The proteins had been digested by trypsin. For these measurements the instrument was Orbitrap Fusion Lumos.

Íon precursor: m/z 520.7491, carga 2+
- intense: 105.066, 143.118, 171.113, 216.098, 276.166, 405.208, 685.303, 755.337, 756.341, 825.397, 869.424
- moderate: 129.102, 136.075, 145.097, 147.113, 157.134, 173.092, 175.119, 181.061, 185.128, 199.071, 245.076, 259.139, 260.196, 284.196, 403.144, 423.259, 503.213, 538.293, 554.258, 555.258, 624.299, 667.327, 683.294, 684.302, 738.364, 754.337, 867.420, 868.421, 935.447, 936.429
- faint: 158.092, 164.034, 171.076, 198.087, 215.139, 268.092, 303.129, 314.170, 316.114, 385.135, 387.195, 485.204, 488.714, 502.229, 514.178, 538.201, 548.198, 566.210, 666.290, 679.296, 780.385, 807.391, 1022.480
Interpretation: SQSAEDYLK (prob. 99%)
Monoisotopic mass: 1039.4822 Da
Share of listed intensity explained: 27%
Bonds covered: 7 of 8
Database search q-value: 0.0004
Measured neutral mass: 1039.484 Da
Order not shown by the fragments: S1-Q2
Assigned peaks:
129.102	y1-H2O
136.075	imm(Y)
147.113	y1
198.087	b2-H2O
199.071	b2-NH3
216.098	b2
260.196	y2
303.129	b3
316.114	internal AED
403.144	internal SAED
423.259	y3
503.213	b5
667.327	y5
738.364	y6
807.391	y7-H2O
825.397	y7
935.447	y8-H2O
936.429	y8-NH3